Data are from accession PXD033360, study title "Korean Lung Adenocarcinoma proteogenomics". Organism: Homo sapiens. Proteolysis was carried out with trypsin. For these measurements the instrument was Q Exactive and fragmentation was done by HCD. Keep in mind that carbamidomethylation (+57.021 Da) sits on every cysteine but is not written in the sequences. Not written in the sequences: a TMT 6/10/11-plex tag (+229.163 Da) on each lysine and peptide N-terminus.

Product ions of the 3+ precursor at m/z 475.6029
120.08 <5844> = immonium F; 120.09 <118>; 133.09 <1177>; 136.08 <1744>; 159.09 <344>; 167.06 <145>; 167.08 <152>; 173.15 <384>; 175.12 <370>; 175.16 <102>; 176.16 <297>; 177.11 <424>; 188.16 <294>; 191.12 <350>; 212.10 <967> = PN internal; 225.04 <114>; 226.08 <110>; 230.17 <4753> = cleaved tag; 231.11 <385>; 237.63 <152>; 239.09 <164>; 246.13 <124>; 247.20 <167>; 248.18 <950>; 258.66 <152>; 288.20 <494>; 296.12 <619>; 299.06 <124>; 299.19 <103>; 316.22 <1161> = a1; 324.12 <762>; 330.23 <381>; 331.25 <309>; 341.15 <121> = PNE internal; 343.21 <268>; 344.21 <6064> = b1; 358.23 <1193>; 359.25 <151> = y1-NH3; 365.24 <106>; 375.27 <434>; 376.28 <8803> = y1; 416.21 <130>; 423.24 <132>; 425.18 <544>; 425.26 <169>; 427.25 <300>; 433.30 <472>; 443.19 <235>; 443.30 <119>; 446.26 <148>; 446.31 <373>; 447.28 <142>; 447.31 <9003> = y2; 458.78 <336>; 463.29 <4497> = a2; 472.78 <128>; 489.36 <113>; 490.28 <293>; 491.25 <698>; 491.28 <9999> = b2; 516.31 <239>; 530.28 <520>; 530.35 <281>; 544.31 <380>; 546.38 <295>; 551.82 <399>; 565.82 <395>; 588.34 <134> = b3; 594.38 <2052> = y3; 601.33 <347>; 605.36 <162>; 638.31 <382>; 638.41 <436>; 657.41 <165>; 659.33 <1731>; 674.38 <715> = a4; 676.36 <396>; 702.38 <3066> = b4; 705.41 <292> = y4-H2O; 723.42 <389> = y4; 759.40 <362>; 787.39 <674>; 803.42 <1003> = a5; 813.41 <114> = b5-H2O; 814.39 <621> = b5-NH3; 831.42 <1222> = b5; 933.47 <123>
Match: NFPNEFAK
Confidence in the match: very high
Other contenders: none
Mods: only the fixed ones | Mass error: +0.2 ppm | Matched intensity: 71% | Backbone bonds with an ion: 7 of 7 | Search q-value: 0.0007 | Protein: Density-regulated protein (DENR, O43583) | Species: Homo sapiens | Measured neutral mass: 1423.787 Da | Residues whose order the peaks leave open: none